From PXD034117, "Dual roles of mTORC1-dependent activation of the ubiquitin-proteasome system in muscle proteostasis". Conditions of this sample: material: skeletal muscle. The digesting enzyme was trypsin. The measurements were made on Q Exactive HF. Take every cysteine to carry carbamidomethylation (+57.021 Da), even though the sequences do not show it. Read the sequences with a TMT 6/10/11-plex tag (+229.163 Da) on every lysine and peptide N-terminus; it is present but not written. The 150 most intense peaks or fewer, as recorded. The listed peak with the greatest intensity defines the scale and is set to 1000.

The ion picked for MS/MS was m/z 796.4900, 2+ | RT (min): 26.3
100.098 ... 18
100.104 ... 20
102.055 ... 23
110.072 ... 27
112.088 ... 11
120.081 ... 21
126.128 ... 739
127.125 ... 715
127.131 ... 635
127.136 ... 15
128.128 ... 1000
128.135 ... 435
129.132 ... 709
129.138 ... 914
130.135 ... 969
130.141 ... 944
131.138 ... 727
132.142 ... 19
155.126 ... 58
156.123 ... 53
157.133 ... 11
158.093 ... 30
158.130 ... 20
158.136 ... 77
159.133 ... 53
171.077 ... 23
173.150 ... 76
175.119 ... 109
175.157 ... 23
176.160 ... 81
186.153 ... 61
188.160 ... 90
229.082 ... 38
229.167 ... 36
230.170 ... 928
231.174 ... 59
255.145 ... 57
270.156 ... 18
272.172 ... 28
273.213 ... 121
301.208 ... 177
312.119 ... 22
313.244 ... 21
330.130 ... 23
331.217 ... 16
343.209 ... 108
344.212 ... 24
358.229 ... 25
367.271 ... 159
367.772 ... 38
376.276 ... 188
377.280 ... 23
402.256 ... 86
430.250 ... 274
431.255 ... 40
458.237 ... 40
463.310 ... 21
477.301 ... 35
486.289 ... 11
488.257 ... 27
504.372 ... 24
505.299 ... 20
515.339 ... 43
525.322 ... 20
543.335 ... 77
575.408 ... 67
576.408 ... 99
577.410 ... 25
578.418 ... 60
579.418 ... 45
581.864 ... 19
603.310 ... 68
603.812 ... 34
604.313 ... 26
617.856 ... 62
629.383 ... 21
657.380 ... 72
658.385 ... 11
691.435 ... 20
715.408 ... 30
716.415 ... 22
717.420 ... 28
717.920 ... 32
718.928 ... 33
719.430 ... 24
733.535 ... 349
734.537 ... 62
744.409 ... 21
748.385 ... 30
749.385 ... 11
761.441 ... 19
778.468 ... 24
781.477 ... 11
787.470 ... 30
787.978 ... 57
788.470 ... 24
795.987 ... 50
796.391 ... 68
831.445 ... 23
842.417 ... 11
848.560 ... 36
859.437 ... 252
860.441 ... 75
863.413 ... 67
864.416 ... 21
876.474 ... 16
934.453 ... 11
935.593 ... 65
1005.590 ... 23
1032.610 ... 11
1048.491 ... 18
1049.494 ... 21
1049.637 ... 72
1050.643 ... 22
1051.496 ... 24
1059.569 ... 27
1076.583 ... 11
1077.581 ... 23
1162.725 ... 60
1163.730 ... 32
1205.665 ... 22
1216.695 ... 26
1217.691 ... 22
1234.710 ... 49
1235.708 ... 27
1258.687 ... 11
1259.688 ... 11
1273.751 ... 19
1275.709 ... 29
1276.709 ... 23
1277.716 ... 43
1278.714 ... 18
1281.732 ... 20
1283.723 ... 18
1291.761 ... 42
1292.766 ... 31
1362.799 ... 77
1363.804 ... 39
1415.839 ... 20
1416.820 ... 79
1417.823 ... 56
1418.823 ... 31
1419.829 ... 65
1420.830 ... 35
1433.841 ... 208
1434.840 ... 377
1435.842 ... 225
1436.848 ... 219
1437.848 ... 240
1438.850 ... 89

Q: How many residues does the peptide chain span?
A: 8 residues long.

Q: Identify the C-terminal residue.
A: The residue is lysine (K).

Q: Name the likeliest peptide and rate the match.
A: {"AELNSDKK": "high"}

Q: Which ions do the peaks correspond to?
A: Imm-E 102.055, reporter ion 126.128, reporter ion 127.125, reporter ion 127.131, reporter ion 127.136, reporter ion 128.128, reporter ion 128.135, reporter ion 129.132, reporter ion 129.138, reporter ion 130.135, reporter ion 130.141, reporter ion 131.138, reporter ion M+1 132.142, whole tag 230.170, whole tag M+1 231.174, a1 273.213, b1 301.208, y1 376.276, y1 M+1 377.280, a2 402.256, b2 430.250, b2 M+1 431.255, a3 515.339, y5^2+ 525.322, b3 543.335, y6^2+ 581.864, a4 629.383, b4 657.380, b4 M+1 658.385, a5 716.415, y2 733.535, y2 M+1 734.537, b5 744.409, prec-NH3^2+ 787.978, a6 831.445, b6-NH3 842.417, y3 848.560, b6 859.437, b6 M+1 860.441, y4 935.593, y5-NH3 1032.610, y5 1049.637, y5 M+1 1050.643, y6 1162.725, y6 M+1 1163.730, b7 1216.695, b7 M+1 1217.691, y7-H2O 1273.751, y7 1291.761, y7 M+1 1292.766

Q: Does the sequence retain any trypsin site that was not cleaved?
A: Cleavage did not occur after K7; the total is 1.

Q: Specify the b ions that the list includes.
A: b1, b2, b3, b4, b5, b6 and b7.